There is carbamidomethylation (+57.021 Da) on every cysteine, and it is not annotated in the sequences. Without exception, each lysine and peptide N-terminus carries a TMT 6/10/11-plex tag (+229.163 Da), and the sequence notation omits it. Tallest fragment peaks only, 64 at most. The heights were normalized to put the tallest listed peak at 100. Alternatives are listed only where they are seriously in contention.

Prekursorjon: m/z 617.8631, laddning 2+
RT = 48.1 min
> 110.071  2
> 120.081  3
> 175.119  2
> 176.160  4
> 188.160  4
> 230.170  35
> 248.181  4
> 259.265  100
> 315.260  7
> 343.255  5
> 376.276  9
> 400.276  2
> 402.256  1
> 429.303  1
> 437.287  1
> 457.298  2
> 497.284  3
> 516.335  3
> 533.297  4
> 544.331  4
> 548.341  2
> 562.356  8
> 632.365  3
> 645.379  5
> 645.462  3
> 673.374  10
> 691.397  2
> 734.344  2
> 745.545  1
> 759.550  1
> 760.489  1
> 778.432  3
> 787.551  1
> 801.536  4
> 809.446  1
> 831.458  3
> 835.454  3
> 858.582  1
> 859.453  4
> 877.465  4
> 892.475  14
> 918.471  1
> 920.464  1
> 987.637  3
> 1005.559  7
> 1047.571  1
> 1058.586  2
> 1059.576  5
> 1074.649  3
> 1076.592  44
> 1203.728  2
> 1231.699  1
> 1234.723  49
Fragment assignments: [(230.170, "tag ion"), (315.260, "a1"), (343.255, "b1"), (376.276, "y1"), (400.276, "b2"), (429.303, "a3"), (457.298, "b3"), (516.335, "a4"), (544.331, "b4"), (562.356, "y2"), (645.379, "a5"), (673.374, "b5"), (691.397, "y3"), (778.432, "y4"), (831.458, "a6"), (835.454, "y5"), (859.453, "b6"), (892.475, "y6"), (1234.723, "parent")]
Top candidate: LGGSEWK
Certainty: 0.99
Not ruled out: nothing close
Calculated monoisotopic mass: 1233.7123 Da | Mass error: -0.5 ppm | Share of listed intensity explained: 43% | Bond coverage: 6 of 6 | Protein match: Transcription-repair-coupling factor (mfd, P37474) | Protein positions: 568-574 | Precursor neutral mass: 1233.712 Da

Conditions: Species sampled: Bacillus subtilis PY79. Sample details: strain: PY79; material: mature spores; extract: high pH reversed-phase peptide fraction; fraction: 5. The protease used was trypsin. MS instrument: Orbitrap Fusion.